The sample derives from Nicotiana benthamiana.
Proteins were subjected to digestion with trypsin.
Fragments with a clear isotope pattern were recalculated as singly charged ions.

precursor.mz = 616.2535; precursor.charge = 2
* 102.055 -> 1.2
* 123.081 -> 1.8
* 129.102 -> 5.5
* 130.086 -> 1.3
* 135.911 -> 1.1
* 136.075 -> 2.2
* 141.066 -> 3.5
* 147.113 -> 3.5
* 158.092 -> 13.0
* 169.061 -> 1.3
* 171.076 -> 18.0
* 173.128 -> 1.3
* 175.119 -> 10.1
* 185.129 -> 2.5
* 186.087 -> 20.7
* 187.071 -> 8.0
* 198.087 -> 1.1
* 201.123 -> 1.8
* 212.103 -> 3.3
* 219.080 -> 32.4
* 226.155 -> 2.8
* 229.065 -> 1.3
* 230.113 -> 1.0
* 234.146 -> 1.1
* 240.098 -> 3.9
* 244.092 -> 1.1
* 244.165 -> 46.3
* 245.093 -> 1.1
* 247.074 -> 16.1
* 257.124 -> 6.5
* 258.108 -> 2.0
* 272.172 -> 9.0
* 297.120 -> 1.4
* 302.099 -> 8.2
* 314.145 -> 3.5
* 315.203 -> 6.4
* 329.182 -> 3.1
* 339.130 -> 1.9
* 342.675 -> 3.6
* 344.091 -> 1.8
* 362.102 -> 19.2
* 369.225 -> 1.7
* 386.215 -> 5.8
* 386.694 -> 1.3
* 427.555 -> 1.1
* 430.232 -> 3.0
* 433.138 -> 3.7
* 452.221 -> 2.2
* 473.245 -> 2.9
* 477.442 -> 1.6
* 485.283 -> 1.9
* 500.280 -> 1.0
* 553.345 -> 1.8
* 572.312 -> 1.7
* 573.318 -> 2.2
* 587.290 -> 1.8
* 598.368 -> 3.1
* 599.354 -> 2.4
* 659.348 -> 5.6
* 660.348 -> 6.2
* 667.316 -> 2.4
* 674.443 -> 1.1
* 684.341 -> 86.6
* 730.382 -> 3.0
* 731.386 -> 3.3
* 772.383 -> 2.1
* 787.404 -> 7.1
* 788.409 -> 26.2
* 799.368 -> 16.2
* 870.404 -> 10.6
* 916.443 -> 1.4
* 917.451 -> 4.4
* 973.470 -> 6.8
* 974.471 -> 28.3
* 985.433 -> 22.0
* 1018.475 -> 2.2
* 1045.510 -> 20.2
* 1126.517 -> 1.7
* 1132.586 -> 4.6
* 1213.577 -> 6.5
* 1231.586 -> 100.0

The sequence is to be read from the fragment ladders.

Precursor neutral mass is 1230.492 Da (m/z 616.2535, charge state 2+).

y ladder, read from the C-terminal end, beginning with water plus a proton (19.018):
y1 175.119: +156.101 = R
y3 386.215: +211.096 = a gap that could be N + P
y4 473.245: +87.030 = S
y5 587.290: +114.045 = N
y6 684.341: +97.051 = P
y7 799.368: +115.027 = D
y8 870.404: +71.036 = A
y9 985.433: +115.029 = D
Gap from the last y ion to MH+: 246.07 = a gap that could be D + M

The b-ion series, read from the N-terminus, with a start of 1.007 (one proton):
b2 247.074: +246.067 = a gap that could be D + M
b3 362.102: +115.028 = D
b4 433.138: +71.036 = A

These singly charged ions give only part of the sequence: (246.067 Da)DADPNS(211.096 Da)R.

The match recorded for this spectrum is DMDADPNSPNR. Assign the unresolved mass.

246.067: DM, 246.067 by calculation
211.096: PN, 211.096 by calculation
Total: 1230.494 Da calculated, 1230.492 Da from the precursor.

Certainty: 99%
Peak identities: 175.119 y(1); 386.215 y(3); 473.245 y(4); 587.290 y(5); 684.341 y(6); 342.675 y(6)++; 799.368 y(7); 870.404 y(8); 985.433 y(9); 247.074 b(2); 362.102 b(3); 433.138 b(4); 158.092 y(1)-NH3; 667.316 y(6)-NH3; 229.065 b(2)-H2O; 344.091 b(3)-H2O; 219.080 a(2); 302.099 internal DAD